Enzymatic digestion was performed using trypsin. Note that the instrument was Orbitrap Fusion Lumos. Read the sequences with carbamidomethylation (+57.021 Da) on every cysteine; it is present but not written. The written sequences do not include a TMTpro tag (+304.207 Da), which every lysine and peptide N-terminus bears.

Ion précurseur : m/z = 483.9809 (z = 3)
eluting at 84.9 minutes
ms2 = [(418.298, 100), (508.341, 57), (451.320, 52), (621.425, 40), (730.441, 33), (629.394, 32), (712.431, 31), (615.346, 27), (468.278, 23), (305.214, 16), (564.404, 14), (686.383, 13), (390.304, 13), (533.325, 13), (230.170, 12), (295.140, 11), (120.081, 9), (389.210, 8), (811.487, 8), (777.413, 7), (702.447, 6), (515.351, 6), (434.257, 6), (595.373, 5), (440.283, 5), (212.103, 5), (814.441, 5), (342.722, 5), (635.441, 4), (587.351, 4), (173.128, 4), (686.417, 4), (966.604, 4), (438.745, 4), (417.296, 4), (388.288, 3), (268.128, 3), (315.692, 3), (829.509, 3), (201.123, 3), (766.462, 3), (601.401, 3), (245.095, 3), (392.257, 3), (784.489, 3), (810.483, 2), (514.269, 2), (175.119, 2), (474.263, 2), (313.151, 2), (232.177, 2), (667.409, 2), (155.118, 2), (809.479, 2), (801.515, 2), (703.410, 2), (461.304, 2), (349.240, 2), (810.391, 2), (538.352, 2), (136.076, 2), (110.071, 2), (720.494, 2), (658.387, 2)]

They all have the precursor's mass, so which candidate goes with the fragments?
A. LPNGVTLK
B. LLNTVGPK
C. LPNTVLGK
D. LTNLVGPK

Best fit: C

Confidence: confident, 99%
Fragment matches: 451.320 y(1) | 508.341 y(2) | 621.425 y(3) | 720.494 y(4) | 418.298 b(1) | 515.351 b(2) | 629.394 b(3) | 730.441 b(4) | 829.509 b(5) | 712.431 b(4)-H2O | 390.304 a(1) | 601.401 a(3) | 702.447 a(4) | 801.515 a(5) | 173.128 int. TV-CO | 201.123 int. TV | 212.103 int. PN | 295.140 int. PNT-H2O | 313.151 int. PNT | 305.214 tag ion